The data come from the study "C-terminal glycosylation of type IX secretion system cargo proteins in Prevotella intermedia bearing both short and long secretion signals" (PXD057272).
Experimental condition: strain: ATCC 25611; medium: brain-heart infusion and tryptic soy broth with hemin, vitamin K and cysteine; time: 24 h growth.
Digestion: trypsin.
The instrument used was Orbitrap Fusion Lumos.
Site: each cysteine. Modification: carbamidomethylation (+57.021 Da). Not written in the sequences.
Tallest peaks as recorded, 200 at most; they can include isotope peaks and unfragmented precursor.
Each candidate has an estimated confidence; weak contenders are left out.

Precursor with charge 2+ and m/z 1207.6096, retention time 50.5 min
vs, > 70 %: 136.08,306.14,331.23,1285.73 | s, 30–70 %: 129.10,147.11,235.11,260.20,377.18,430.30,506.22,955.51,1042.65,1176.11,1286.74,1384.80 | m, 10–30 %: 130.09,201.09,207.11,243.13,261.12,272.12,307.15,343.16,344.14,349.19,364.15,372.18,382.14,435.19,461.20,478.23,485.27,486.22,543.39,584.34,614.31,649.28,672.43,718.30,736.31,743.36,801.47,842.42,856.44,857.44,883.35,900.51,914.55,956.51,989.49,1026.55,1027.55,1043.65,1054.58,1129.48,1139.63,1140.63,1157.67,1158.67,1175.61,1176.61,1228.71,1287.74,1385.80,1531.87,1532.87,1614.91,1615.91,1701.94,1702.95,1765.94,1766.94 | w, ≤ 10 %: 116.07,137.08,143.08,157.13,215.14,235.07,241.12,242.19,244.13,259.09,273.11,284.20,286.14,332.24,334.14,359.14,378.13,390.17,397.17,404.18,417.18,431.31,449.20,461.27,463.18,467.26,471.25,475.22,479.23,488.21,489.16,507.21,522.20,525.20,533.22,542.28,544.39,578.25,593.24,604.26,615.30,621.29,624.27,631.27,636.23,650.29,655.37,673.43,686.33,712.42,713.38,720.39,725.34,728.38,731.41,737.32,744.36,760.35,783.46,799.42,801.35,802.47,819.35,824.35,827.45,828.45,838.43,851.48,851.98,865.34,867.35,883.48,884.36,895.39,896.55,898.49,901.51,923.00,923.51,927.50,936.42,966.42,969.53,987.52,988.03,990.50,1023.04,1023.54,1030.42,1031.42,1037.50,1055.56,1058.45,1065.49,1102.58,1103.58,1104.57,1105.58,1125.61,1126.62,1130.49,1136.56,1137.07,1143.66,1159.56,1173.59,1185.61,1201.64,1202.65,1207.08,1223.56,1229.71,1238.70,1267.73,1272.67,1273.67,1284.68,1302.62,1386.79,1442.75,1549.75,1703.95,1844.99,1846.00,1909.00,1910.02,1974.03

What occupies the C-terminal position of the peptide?
That is lysine (K).

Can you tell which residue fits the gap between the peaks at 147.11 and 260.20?
The residue mass of leucine or isoleucine (L/I) is 113.08, which matches the gap of 113.09.

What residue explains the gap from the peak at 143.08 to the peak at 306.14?
Gap 163.06: tyrosine (Y), residue mass 163.06.

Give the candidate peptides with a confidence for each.
AAYAEE[+14.0157]SM[+15.9949]FVGADKLEELVALK 90%

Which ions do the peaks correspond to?
147.11 y1, 260.20 y2, 331.23 y3, 430.30 y4, 543.39 y5, 672.43 y6, 801.47 y7, 914.55 y8, 1042.65 y9, 1157.67 y10, 1228.71 y11, 1285.73 y12, 1384.80 y13, 1531.87 y14, 1765.94 y16, 883.48 y16^2, 1909.00 y17, 143.08 b2, 306.14 b3, 377.18 b4, 506.22 b5, 649.28 b6, 736.31 b7, 883.35 b8, 1030.42 b9, 1129.48 b10, 936.42 b17^2, 129.10 y1-18, 130.09 y1-17, 242.19 y2-18, 783.46 y7-18, 896.55 y8-18, 1267.73 y12-18, 1614.91 y15-64, 1701.94 y16-64, 851.48 y16-64^2, 1844.99 y17-64, 488.21 b5-18, 631.27 b6-18, 718.30 b7-18, 819.35 b8-64, 865.34 b8-18, 966.42 b9-64, 1065.49 b10-64, 1549.75 b15-64, 349.19 a4, 478.23 a5, 621.29 a6, 1175.61 parent-64^2, 201.09 int(AE), 207.11 int(AY-28), 215.14 int(LE-28), 235.07 int(SM[+15.9949]), 235.11 int(AY), 243.13 int(LE), 244.13 int(DK), 259.09 int(EE), 273.11 int(EE[+14.0157]), 284.20 int(LVA), 343.16 int(VGAD), 344.14 int(AEE[+14.0157]), 364.15 int(YAE), 372.18 int(LEE), 378.13 int(E[+14.0157]SM[+15.9949]), 382.14 int(SM[+15.9949]F), 435.19 int(AYAE), 507.21 int(YAEE[+14.0157]), 525.20 int(E[+14.0157]SM[+15.9949]F), 136.08 imm. Y, 137.08 imm. Y iso1, 307.15 b3 iso1, 332.24 y3 iso1, 431.31 y4 iso1, 479.23 a5 iso1, 544.39 y5 iso1, 650.29 b6 iso1, 673.43 y6 iso1, 737.32 b7 iso1, 802.47 y7 iso1, 851.98 y16-64^2 iso1, 884.36 b8 iso1, 1031.42 b9 iso1, 1043.65 y9 iso1, 1130.49 b10 iso1, 1158.67 y10 iso1, 1176.11 parent-64^2 iso1, 1176.61 parent-64^2 iso2, 1229.71 y11 iso1, 1286.74 y12 iso1, 1287.74 y12 iso2, 1385.80 y13 iso1, 1386.79 y13 iso2, 1532.87 y14 iso1, 1615.91 y15-64 iso1, 1702.95 y16-64 iso1, 1703.95 y16-64 iso2, 1766.94 y16 iso1, 1846.00 y17-64 iso1

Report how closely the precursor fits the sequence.
The m/z calculates to 1207.6116, so the error is -1.7 ppm.

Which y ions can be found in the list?
y1, y2, y3, y4, y5, y6, y7, y8, y9, y10, y11, y12, y13, y14, y16 and y17.

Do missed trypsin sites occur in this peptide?
The peptide has 1, after K14.

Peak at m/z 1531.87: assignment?
m/z 1531.87 is labelled y14, which refers to the last 14 residues (FVGADKLEELVALK), charge 1+.